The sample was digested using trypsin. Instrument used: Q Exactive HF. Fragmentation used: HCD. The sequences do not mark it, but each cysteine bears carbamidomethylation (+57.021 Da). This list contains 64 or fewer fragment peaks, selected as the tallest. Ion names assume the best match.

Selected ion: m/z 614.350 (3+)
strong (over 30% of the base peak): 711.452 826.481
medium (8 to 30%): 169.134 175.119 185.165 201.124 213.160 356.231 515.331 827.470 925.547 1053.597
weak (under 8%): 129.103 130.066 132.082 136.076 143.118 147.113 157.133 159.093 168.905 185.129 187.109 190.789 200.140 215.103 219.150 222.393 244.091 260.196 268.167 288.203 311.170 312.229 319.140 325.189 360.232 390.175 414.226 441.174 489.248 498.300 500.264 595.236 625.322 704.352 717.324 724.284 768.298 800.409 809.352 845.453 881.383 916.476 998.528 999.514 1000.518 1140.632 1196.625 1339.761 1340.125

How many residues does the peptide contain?
18 amino acid residues.

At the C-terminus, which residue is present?
Arginine (R).

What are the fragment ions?
175.119,y1
288.203,y2
515.331,y4
711.452,y6
356.231,y6++
826.481,y7
925.547,y8
1053.597,y10
1140.632,y11
213.160,b2
312.229,b3
845.453,b9
998.528,b11-NH3
185.165,a2
187.109,VD-CO internal
215.103,VD internal
311.170,PVN internal
319.140,FGN internal
390.175,FGNA internal

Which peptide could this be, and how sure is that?
LVVFGNASGAVDPVNILR
Assignment confidence: confident, 99%

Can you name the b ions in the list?
b2, b3 and b9.

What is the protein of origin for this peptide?
Probable quinone oxidoreductase (BJF96_g8850, A0A2J8EYR9), residues 245 to 262.

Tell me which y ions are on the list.
y1, y2, y4, y6, y7, y8, y10 and y11.